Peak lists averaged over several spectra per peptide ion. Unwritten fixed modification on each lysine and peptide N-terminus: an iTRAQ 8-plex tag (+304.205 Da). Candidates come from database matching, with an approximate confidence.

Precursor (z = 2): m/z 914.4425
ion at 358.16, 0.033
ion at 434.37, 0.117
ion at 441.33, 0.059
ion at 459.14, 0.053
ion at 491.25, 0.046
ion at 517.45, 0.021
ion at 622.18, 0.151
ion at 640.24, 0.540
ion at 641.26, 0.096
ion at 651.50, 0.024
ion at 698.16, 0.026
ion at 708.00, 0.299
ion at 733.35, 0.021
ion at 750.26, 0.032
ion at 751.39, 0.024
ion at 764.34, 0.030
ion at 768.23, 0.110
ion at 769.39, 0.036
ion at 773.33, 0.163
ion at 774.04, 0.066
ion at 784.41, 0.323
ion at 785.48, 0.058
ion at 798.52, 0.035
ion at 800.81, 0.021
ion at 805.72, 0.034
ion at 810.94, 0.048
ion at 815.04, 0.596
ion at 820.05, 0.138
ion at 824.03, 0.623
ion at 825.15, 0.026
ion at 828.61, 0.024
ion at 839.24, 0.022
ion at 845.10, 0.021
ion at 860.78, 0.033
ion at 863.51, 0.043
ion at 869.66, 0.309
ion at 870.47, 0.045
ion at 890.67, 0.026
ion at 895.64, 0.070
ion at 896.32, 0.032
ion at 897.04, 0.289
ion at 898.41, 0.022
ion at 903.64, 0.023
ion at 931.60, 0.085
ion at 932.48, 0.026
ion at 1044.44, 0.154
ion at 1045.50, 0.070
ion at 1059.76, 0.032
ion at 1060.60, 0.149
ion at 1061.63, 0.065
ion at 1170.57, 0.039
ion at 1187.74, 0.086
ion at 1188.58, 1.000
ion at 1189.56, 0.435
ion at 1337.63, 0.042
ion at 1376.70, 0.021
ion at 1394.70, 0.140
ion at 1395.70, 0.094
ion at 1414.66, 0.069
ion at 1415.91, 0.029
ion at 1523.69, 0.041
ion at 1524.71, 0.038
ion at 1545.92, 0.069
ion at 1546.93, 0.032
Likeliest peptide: EGPPVFEQPEMTY (very strong, 99%)
Chemical formula: C76[13C]7H122N17[15N]O26S
Monoisotopic mass: 1826.8704 Da
Cleavages seen: 8 of 12
Protein: Ribulose bisphosphate carboxylase/oxygenase activase, chloroplastic (RCA, P10896)
Location: 378-390
Order not fixed by the main ion series: P3-V5, P9-E10, T12-Y13
Assigned peaks:
434.37 → b1
491.25 → b2
622.18 → y5-H2O
640.24 → y5
641.26 → y5+i
750.26 → y6-H2O
768.23 → y6
769.39 → y6+i
784.41 → b5
785.48 → b5+i
931.60 → b6
932.48 → b6+i
1044.44 → y8
1045.50 → y8+i
1060.60 → b7
1061.63 → b7+i
1170.57 → b8-H2O
1188.58 → b8
1189.56 → b8+i
1337.63 → y11
1376.70 → y12-H2O
1394.70 → y12
1395.70 → y12+i
1414.66 → b10
1545.92 → b11
1546.93 → b11+i

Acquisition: Origin (species): Arabidopsis thaliana. Fragmentation = CID. MS2 resolution: low (0.5 m/z tolerance).